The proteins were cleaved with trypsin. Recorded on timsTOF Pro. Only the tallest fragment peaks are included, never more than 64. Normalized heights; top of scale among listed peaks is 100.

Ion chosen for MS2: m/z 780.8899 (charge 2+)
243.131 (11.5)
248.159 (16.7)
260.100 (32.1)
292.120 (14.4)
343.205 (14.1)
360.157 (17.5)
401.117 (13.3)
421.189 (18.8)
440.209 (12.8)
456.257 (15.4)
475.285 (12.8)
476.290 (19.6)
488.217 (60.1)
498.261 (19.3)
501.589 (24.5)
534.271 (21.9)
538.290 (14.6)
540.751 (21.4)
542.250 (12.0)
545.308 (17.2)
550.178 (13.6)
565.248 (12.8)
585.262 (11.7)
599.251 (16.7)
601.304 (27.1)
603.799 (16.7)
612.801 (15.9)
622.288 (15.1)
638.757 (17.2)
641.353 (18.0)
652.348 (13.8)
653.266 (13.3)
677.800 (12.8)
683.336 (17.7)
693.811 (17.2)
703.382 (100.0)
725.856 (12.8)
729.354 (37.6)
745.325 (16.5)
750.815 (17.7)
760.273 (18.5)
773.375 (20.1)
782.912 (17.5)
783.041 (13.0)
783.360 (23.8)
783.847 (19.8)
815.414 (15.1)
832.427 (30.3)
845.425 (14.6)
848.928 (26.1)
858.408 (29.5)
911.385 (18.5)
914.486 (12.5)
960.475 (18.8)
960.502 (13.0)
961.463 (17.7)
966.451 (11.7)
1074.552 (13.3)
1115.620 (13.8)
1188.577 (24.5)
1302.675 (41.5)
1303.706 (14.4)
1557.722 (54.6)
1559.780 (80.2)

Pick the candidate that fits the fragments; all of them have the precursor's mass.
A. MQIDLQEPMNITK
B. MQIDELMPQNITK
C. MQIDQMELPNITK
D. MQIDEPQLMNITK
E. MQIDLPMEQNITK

Candidate A.

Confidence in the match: firm
Annotated peaks: y2 248.16; y4 475.29; b4 488.22; b5 601.30; y6 703.38; b6 729.35; y7 832.43; b7 858.41; y8 960.48; y10 1188.58